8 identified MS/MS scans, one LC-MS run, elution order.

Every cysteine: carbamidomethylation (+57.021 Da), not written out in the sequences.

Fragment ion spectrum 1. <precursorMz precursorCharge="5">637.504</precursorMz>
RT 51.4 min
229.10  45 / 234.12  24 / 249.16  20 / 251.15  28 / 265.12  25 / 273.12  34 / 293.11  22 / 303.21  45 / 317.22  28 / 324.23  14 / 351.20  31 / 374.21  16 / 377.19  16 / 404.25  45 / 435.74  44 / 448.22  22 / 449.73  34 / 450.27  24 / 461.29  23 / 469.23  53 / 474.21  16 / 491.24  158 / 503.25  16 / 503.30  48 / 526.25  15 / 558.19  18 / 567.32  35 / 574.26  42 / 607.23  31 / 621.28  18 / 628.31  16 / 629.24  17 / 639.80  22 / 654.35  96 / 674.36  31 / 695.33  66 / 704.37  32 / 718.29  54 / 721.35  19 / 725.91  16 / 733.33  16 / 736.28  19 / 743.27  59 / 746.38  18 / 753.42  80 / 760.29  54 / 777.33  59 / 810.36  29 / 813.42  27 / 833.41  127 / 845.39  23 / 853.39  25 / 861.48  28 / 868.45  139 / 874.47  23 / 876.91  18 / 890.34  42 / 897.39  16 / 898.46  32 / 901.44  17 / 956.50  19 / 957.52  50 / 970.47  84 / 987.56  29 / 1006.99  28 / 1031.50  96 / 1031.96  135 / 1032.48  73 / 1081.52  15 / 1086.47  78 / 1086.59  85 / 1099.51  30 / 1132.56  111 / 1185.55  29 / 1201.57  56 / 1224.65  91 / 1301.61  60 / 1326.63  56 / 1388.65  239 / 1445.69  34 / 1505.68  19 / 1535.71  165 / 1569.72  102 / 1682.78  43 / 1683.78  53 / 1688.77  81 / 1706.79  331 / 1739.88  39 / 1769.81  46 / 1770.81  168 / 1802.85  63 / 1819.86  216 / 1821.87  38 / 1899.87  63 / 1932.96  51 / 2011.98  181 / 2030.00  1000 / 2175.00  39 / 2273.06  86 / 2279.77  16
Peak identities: 229.10 = int(PM), 251.15 = int(IH), 265.12 = int(TY), 317.22 = y3, 324.23 = int(PII), 377.19 = int(PHAA), 404.25 = y4, 461.29 = int(PIIH), 491.24 = int(PHAAN), 567.32 = y5, 654.35 = y6, 704.37 = int(PIIHNE), 753.42 = y7, 760.29 = b8-NH3, 777.33 = b8, 810.36 = b22 3+, 845.39 = y15-NH3 2+, 868.45 = y8, 901.44 = y16-H2O 2+, 1006.99 = y18-NH3 2+, 1031.50 = y9, 1132.56 = y10, 1326.63 = y12, 1569.72 = y14, 1688.77 = y15-H2O, 1706.79 = y15, 1802.85 = y16-NH3, 1819.86 = y16, 1932.96 = y17, 2011.98 = y18-H2O, 2030.00 = y18
Match: NGDPHAANFPMPIIHNEGHTYDVSYSGLK as its M+2 isotope, 0.99
Bonds covered: 15 of 28

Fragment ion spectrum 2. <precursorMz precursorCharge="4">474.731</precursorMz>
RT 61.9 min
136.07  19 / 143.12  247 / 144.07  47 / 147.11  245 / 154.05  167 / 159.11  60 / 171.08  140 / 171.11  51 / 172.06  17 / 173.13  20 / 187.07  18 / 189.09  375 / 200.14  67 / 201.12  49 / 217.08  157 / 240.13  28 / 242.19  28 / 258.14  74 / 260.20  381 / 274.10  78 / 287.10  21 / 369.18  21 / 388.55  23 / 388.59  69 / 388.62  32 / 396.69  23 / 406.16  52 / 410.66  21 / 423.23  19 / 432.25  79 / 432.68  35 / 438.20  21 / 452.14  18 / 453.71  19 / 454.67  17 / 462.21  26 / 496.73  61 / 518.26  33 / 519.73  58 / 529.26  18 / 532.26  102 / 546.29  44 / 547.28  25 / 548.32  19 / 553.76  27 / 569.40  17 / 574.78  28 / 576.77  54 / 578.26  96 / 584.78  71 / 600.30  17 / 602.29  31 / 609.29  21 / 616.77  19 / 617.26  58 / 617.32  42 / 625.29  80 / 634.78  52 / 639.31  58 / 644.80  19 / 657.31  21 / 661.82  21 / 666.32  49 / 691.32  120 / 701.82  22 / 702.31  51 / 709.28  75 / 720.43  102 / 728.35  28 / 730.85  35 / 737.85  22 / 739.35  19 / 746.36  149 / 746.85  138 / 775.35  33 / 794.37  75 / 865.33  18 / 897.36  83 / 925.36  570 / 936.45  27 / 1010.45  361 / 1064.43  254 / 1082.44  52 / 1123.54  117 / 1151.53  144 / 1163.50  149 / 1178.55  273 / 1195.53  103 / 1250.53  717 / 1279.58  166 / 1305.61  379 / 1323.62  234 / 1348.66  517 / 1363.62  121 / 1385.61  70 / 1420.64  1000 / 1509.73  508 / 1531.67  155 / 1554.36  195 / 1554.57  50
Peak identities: 147.11 = y1, 189.09 = a2, 217.08 = b2, 240.13 = int(GLS-H2O), 242.19 = y2-H2O, 258.14 = int(GLS), 260.20 = y2, 274.10 = b3, 287.10 = int(NGD), 369.18 = b4-H2O, 432.25 = y4, 529.26 = y5-NH3, 546.29 = y5, 600.30 = y6-NH3, 617.32 = y6, 728.35 = y7-NH3, 746.36 = y14-H2O 2+, 746.85 = y14-NH3 2+, 897.36 = a9, 925.36 = b9, 1123.54 = a11, 1151.53 = b11, 1279.58 = b12, 1305.61 = y12-H2O, 1323.62 = y12, 1509.73 = y14
Match: SEGLSVAENILQANGDIK and a calcium ion in place of two protons (+37.947 Da), position not fixed by the fragments, 0.90

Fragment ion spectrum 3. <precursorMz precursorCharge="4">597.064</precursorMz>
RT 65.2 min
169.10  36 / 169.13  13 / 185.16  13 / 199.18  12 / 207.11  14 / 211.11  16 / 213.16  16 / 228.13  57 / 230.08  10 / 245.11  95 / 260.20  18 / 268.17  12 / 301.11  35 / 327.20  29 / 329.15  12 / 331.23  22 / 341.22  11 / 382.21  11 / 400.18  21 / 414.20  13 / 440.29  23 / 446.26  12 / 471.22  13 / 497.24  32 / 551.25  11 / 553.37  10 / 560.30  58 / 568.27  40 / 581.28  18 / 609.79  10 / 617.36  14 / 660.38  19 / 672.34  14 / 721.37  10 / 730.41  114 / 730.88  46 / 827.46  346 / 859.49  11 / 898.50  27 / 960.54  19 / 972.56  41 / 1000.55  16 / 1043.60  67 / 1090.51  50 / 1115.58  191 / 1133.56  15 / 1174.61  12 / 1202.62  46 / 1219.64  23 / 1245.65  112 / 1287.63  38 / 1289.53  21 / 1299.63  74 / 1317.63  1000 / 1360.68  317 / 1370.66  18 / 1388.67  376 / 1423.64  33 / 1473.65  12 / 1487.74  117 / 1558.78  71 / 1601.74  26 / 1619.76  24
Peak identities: 169.10 = int(AP), 185.16 = int(VL-CO), 211.11 = b2-NH3, 213.16 = int(VL), 228.13 = b2, 230.08 = int(ND), 260.20 = y2, 268.17 = int(VAP), 301.11 = int(NDA), 327.20 = b3, 329.15 = int(VND), 331.23 = y3, 341.22 = int(QVL), 382.21 = int(PAVN), 400.18 = int(AVND), 414.20 = int(NDAI), 440.29 = b4, 446.26 = y4, 497.24 = int(PAVND), 553.37 = b5, 560.30 = y5, 568.27 = int(PAVNDA), 730.41 = y7, 827.46 = y8, 898.50 = y9, 1115.58 = b10, 1174.61 = a11, 1202.62 = b11, 1299.63 = b12-H2O, 1317.63 = b12, 1360.68 = a13, 1370.66 = b13-H2O, 1388.67 = b13, 1423.64 = y14, 1487.74 = b14, 1558.78 = b15, 1601.74 = y16-H2O, 1619.76 = y16
Match: VQVLIVNPVDSDAVAPAVNDAIK and a calcium ion in place of two protons (+37.947 Da), position not fixed by the fragments, 0.90

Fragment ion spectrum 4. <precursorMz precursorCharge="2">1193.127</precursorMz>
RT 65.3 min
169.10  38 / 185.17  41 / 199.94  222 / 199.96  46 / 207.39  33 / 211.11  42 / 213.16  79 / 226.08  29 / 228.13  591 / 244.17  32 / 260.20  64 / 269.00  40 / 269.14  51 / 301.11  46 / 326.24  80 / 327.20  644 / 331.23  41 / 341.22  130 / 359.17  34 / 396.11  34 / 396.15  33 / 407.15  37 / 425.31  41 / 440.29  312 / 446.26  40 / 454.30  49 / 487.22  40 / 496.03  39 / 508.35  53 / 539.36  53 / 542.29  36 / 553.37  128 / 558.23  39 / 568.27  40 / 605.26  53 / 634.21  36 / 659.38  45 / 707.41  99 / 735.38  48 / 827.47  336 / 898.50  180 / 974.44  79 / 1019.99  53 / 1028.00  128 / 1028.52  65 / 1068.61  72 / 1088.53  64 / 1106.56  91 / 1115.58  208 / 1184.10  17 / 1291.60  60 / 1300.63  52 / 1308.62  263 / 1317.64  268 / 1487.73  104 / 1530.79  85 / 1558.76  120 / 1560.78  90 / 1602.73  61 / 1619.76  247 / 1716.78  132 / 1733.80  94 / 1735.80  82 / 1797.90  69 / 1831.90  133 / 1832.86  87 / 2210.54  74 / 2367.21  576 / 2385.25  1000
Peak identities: 169.10 = int(AP), 185.17 = int(VL-CO), 211.11 = b2-NH3, 213.16 = int(VL), 228.13 = b2, 260.20 = y2, 301.11 = int(NDA), 326.24 = int(VLI), 327.20 = b3, 331.23 = y3, 341.22 = int(QVL), 425.31 = int(VLIV), 440.29 = b4, 446.26 = y4, 454.30 = int(QVLI), 542.29 = y5-H2O, 553.37 = b5, 568.27 = int(PAVNDA), 659.38 = y6, 827.47 = y8, 898.50 = y9, 1068.61 = y11, 1184.10 = prec-H2O 2+, 1291.60 = y13-NH3, 1300.63 = b12-NH3, 1308.62 = y13, 1317.64 = b12, 1487.73 = b14, 1530.79 = a15, 1558.76 = b15, 1602.73 = y16-NH3, 1619.76 = y16, 1716.78 = y17-NH3, 1733.80 = y17, 1832.86 = y18, 2385.25 = prec
Match: VQVLIVNPVDSDAVAPAVNDAIK with a potassium ion in place of a proton (+37.956 Da) (unlocalised), 0.90

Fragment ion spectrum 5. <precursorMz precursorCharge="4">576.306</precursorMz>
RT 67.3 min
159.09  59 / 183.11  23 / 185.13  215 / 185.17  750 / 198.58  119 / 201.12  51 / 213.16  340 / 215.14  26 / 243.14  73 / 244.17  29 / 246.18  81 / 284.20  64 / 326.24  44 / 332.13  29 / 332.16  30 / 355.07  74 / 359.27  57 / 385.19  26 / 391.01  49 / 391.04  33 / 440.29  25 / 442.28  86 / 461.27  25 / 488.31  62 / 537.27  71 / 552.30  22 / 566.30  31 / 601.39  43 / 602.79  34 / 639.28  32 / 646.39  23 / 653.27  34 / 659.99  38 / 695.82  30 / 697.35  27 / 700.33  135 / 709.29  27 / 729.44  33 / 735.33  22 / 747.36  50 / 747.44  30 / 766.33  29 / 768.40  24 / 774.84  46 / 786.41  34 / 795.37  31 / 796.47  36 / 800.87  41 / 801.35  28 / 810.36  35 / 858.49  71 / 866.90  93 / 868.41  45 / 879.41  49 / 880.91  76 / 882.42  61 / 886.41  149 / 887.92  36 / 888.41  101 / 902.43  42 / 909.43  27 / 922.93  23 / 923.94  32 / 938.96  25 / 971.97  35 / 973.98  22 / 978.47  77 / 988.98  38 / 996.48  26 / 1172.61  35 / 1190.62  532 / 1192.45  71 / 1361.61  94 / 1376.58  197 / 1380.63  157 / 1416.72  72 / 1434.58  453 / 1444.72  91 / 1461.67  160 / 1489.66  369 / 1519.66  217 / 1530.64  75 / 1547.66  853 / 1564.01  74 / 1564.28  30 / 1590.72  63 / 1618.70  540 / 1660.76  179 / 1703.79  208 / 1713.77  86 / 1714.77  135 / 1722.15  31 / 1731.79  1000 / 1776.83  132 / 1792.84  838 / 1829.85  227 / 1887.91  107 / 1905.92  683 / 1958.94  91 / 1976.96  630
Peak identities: 185.17 = a2, 213.16 = b2, 246.18 = y2, 284.20 = int(VIA), 326.24 = b3, 359.27 = y3, 488.31 = y4, 601.39 = y5, 729.44 = y6, 747.36 = y13 2+, 858.49 = y7, 868.41 = y16 2+, 887.92 = y17-H2O 2+, 888.41 = y17-NH3 2+, 988.98 = y19 2+, 1380.63 = y12, 1416.72 = a15, 1444.72 = b15, 1792.84 = y17, 1887.91 = y18-H2O, 1905.92 = y18, 1958.94 = y19-H2O, 1976.96 = y19
Match: IVIALGGNALGNSPEEQLELVK and a calcium ion in place of two protons (+37.947 Da), position not fixed by the fragments, 0.90

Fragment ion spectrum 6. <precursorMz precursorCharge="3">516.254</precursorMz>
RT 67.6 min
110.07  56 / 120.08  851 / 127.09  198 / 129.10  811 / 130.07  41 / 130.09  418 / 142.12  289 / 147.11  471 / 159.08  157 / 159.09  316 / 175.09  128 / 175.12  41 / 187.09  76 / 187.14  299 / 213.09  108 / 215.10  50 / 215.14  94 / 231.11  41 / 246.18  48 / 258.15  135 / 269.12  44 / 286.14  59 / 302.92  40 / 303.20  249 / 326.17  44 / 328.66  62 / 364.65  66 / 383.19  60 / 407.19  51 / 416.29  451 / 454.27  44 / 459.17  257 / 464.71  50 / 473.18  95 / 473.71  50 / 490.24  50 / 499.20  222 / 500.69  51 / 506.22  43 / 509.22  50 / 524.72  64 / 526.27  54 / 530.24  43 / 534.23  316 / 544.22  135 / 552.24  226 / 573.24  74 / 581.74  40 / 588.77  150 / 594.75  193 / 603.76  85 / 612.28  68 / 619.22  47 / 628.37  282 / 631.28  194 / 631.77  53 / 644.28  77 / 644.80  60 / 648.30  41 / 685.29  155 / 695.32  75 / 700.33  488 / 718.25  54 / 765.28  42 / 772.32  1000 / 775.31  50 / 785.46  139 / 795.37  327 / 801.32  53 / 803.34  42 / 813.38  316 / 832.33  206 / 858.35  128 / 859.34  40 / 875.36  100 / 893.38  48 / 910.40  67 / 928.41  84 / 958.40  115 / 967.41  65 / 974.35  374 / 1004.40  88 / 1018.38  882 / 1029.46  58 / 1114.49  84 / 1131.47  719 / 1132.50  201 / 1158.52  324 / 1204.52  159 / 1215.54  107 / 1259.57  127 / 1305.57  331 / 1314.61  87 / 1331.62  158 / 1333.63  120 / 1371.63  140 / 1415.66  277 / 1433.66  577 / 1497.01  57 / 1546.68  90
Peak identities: 120.08 = imm F, 129.10 = y1-H2O, 130.09 = y1-NH3, 147.11 = y1, 187.14 = a2, 215.14 = b2, 246.18 = y2, 258.15 = int(TGV), 303.20 = y3, 407.19 = y7 2+, 416.29 = y4, 464.71 = y8 2+, 506.22 = y9-H2O 2+, 552.24 = y5-NH3, 588.77 = y10 2+, 648.30 = y6-H2O, 795.37 = y7-H2O, 813.38 = y7, 910.40 = y8-H2O, 928.41 = y8, 1029.46 = y9, 1131.47 = b10, 1158.52 = y10-H2O, 1314.61 = y12-H2O, 1415.66 = y13-H2O, 1433.66 = y13
Match: ITGVFTDFPDIGVK with a calcium ion in place of two protons (+37.947 Da) (unlocalised), 0.90

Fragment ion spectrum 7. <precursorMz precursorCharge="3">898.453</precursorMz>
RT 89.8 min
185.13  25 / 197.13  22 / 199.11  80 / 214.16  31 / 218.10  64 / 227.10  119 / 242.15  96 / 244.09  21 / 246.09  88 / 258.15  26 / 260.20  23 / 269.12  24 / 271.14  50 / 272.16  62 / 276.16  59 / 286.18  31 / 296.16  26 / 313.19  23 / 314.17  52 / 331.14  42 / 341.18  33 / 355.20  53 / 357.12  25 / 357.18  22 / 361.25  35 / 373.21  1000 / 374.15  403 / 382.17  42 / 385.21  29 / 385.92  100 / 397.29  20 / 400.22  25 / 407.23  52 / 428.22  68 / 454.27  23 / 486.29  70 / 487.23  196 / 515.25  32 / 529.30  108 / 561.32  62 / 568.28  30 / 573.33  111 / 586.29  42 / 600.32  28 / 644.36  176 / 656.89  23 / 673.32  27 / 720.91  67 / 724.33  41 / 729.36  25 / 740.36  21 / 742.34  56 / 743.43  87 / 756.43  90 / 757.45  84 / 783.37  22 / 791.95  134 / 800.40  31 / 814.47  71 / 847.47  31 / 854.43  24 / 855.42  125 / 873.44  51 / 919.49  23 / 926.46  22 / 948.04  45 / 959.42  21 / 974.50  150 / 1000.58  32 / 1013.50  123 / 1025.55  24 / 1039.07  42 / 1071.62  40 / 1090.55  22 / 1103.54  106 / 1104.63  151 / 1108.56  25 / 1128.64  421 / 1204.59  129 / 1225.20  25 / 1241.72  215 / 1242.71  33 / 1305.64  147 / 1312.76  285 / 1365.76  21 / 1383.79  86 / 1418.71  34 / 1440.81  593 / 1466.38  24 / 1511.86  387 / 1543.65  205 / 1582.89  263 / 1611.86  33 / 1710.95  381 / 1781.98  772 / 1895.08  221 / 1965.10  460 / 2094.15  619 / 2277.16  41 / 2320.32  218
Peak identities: 242.15 = int(AVA), 258.15 = y2-H2O, 272.16 = b3, 276.16 = y2, 313.19 = int(ALQ), 314.17 = y6-NH3 2+, 331.14 = int(CAV), 355.20 = y3-H2O, 357.18 = int(LQN[Deamidated]), 373.21 = y3, 400.22 = b4, 428.22 = int(ALQN[Deamidated]), 486.29 = y4, 515.25 = b5, 568.28 = b6-H2O, 573.33 = y5, 586.29 = b6, 644.36 = y6, 673.32 = b7, 742.34 = b8-H2O, 743.43 = y7, 814.47 = y8, 855.42 = b9-H2O, 873.44 = b9, 926.46 = b10-H2O, 974.50 = y9, 1013.50 = b11-H2O, 1103.54 = y10, 1204.59 = y11, 1305.64 = y12, 1418.71 = y13
Match: SALQN[Deamidated]ASSIASLMLTTECAVASIPEK, 0.98
Bonds covered: 18 of 25

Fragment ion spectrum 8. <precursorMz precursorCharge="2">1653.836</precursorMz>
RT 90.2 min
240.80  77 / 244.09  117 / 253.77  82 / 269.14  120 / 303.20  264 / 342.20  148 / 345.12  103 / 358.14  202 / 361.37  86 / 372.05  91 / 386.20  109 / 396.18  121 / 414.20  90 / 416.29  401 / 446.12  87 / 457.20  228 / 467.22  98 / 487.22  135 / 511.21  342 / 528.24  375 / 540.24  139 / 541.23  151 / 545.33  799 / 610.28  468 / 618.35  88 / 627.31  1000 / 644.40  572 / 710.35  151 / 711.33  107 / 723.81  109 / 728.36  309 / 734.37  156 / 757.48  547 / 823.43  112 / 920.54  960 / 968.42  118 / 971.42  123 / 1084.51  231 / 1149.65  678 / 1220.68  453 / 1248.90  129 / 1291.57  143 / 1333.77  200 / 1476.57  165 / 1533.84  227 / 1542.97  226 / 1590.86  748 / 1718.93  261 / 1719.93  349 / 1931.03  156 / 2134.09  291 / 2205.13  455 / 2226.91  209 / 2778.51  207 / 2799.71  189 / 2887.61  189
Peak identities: 244.09 = int(N[Deamidated]GA), 303.20 = y3, 342.20 = int(LVE), 358.14 = int(N[Deamidated]GAN), 386.20 = a5, 396.18 = b5-H2O, 414.20 = b5, 416.29 = y4, 457.20 = int(DNVQ), 511.21 = b6-NH3, 528.24 = b6, 545.33 = y5, 610.28 = b7-NH3, 627.31 = b7, 644.40 = y6, 710.35 = b8-H2O, 711.33 = b8-NH3, 728.36 = b8, 757.48 = y7, 920.54 = y8, 971.42 = b10-H2O, 1084.51 = b11-H2O, 1149.65 = y10, 1220.68 = y11, 1333.77 = y12, 1533.84 = y14, 1590.86 = y15, 1718.93 = y16, 1719.93 = y16 13C, 2134.09 = y20, 2205.13 = y21
Match: AVN[Deamidated]GANVTCTIASDNVQGAELATQYLVELVGK, 0.90
Bonds covered: 18 of 31

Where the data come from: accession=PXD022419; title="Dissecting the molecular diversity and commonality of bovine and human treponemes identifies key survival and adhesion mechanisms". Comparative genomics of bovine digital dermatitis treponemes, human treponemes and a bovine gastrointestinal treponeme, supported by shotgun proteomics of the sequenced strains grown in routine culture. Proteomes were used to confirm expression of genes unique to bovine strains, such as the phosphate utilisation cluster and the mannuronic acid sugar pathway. Conditions of this sample: organism: Treponema phagedenis; material: cell pellet. Protease for the digest: trypsin. The experiment used Q Exactive as its mass spectrometer.